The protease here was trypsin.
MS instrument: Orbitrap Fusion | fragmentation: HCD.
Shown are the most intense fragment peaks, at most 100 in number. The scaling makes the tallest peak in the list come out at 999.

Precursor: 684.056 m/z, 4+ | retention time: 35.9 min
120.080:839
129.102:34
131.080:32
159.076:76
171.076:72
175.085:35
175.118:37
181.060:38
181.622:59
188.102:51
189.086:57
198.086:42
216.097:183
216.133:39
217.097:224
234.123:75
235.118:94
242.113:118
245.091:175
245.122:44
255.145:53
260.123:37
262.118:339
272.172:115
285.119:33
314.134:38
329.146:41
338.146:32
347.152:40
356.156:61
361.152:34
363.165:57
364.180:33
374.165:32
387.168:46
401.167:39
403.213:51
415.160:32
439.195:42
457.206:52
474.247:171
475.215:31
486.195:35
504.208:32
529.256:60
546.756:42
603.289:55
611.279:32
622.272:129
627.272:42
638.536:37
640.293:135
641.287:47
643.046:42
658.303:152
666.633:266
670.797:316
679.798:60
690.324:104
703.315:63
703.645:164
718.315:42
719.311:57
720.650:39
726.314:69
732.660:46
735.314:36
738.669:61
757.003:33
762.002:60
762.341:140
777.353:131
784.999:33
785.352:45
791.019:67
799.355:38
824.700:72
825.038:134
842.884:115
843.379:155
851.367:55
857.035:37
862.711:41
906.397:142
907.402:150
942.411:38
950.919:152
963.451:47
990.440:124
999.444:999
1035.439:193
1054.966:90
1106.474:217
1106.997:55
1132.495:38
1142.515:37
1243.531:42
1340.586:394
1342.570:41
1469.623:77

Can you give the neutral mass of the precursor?
That works out to 2732.195 Da: (m/z − 1.00728) × 4.

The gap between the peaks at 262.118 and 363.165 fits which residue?
The gap comes to 101.047. The residue that fits is threonine (T), residue mass 101.048.

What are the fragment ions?
120.080 = imm F | 131.080 = int SA-28 | 159.076 = int SA | 171.076 = int TS-18 | 175.118 = y_1 | 188.102 = int NT-28 | 189.086 = int TS | 198.086 = int NT-18 | 216.097 = int NT | 216.133 = int SK | 234.123 = a_2 | 235.118 = int PH | 242.113 = int TSA-18 | 245.091 = b_2-17 | 255.145 = y_2-17 | 260.123 = int TSA | 262.118 = b_2 | 272.172 = y_2 | 314.134 = int PSE | 338.146 = int HAE | 347.152 = int TSAS | 363.165 = b_3 | 374.165 = int NTSA | 401.167 = int PSES | 403.213 = y_3 | 474.247 = y_4 | 504.208 = b_5-17 | 529.256 = int PSESK | 603.289 = y_5 | 622.272 = y_11(2+) | 658.303 = int PSESKE | 666.633 = y_18(3+) | 670.797 = y_12(2+) | 679.798 = precursor-17(4+) | 690.324 = y_6 | 718.315 = b_7-18 | 726.314 = y_13-18(2+) | 735.314 = y_13(2+) | 762.002 = y_21(3+) | 762.341 = y_21(3+) 13C | 777.353 = y_7 | 791.019 = y_22(3+) | 799.355 = y_14(2+) | 824.700 = y_23(3+) | 825.038 = y_23(3+) 13C | 842.884 = y_15(2+) | 843.379 = y_15(2+) 13C | 862.711 = y_24(3+) | 906.397 = y_8 | 907.402 = y_16(2+) | 942.411 = y_17-17(2+) | 950.919 = y_17(2+) | 990.440 = y_18-18(2+) | 999.444 = y_18(2+) | 1035.439 = y_9 | 1054.966 = y_19-17(2+) | 1106.474 = y_10 | 1106.997 = y_20(2+) | 1142.515 = y_21(2+) | 1243.531 = y_11 | 1340.586 = y_12 | 1469.623 = y_13

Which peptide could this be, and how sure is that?
- FNTSASQPSESKEPHAEESSEAMPR - 0.99

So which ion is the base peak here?
m/z: 999.444 | Ion: y_18(2+) | Description: the last 18 residues (PSESKEPHAEESSEAMPR), charge 2+

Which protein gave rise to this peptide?
Uncharacterized protein At5g13310 (T31B5_130, Q9LYU5), residues 166 to 190.

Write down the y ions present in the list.
y1, y2, y3, y4, y5, y6, y7, y8, y9, y10, y11, y12, y13, y14, y15, y16, y17, y18, y20, y21, y22, y23 and y24.